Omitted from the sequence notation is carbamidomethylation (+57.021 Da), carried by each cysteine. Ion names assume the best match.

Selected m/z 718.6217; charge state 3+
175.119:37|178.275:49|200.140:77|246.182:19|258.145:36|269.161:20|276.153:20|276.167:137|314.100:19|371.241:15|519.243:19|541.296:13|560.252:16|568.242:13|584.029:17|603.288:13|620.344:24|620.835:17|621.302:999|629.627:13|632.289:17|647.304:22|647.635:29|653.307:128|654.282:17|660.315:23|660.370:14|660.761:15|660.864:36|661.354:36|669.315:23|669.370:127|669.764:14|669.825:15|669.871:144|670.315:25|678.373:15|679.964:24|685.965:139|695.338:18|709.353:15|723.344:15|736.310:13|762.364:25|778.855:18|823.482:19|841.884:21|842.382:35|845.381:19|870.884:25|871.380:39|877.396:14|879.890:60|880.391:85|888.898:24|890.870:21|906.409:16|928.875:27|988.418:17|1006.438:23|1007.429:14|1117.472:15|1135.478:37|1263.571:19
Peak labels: 276.153 [y2], 519.243 [y4], 762.364 [y6], 877.396 [y7], 1006.438 [y8], 1135.478 [y9], 568.242 [y9++], 1263.571 [y10], 632.289 [y10++], 200.140 [b2], 258.145 [y2-H2O], 988.418 [y8-H2O], 1117.472 [y9-H2O], 723.344 [y12-H3PO4++], 845.381 [y14-H3PO4++], 928.875 [y15-H3PO4++], 269.161 [b3-H3PO4], 890.870 [b15-H3PO4++], 685.965 [precursor-H3PO4+++], 1007.429 [y8 M+1]
Putative peptide: AKS[+79.9663]DES[+79.9663]IKEEDKDQDEK
Certainty: 99%
Elemental formula: C80H134N22O43P2
Observed mass: 2152.843 Da

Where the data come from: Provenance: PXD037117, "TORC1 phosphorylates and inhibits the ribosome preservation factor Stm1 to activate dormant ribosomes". Species listed for the study: Saccharomyces cerevisiae and Homo sapiens. MS instrument: Orbitrap Fusion Lumos.